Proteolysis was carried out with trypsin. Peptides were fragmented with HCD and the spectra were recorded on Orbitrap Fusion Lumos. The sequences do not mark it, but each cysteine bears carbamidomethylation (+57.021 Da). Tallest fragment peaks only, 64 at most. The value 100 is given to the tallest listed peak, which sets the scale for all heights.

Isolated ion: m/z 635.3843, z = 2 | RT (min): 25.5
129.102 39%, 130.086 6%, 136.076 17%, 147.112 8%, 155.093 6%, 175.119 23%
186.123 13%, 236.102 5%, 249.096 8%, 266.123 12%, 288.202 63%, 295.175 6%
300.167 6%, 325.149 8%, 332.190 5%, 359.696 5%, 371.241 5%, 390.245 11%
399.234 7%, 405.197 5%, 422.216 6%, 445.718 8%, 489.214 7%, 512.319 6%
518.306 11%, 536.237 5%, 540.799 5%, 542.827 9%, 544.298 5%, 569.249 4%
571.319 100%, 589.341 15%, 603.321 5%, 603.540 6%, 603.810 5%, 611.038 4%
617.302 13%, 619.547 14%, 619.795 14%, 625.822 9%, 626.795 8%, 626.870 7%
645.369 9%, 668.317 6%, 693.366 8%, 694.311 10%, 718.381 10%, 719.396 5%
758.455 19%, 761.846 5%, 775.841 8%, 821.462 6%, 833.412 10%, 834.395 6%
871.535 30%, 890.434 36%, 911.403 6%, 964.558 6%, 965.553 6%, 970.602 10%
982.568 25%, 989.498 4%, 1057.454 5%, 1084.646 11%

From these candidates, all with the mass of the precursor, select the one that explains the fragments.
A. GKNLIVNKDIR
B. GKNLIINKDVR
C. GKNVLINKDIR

C = GKNVLINKDIR.

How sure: very high, 99%
Peaks accounted for: 175.119 -> y1, 186.123 -> b2, 288.202 -> y2, 300.167 -> b3, 371.241 -> a4, 399.234 -> b4, 512.319 -> b5, 542.827 -> y9++, 626.870 -> prec-NH3++, 645.369 -> y5, 758.455 -> y6, 871.535 -> y7, 964.558 -> b9-H2O, 965.553 -> b9-H2O iso1, 970.602 -> y8, 982.568 -> b9, 1084.646 -> y9
Looks chimeric with: HQGVM[Oxidation]VGM[Oxidation]GQKDSYVGDEAQSKR/4 at m/z 635.55, with 266.123 -> b2, 390.245 -> y3, 422.216 -> b4, 518.306 -> y4, 569.249 -> b5, 589.341 -> y5, 668.317 -> b6, 718.381 -> y6, 833.412 -> y7, 890.434 -> y8, 989.498 -> y9, 1057.454 -> b10